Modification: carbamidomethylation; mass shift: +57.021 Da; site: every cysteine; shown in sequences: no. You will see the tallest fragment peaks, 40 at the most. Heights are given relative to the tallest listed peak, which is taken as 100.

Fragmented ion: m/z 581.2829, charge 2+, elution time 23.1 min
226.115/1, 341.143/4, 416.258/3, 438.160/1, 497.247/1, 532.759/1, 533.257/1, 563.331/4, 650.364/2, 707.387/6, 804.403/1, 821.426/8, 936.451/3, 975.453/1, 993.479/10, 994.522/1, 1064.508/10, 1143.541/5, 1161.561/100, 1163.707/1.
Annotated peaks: 416.258 [y3 +LQR], 563.331 [y4 +F], 650.364 [y5 +S], 707.387 [y6 +G], 821.426 [y7 +N], 936.451 [y8 +D], 993.479 [y9 +G], 497.247 [y9^2], 1064.508 [y10 +A], 532.759 [y10^2], 226.115 [b3 +PAG], 341.143 [b4 +D], 804.403 [y7-NH3], 975.453 [y9-H2O], 438.160 [b5-NH3], 1161.561 [p]
Putative peptide: PAGDNGSFLQR, near certain, 99%
Mods: none | Bonds covered: 8 of 10 | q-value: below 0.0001 | Protein match: Aminopeptidase (CCNA_02933, A0A0H3CBT6) | Organism: Caulobacter vibrioides

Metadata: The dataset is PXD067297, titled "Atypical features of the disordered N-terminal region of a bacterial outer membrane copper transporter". The sample was taken from Caulobacter vibrioides NA1000. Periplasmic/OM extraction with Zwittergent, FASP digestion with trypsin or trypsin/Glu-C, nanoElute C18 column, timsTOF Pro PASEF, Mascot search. Recorded for this sample: strain: NA1000; medium: PYE. Protease used: trypsin. The mass spectrometer used for acquisition was timsTOF Pro.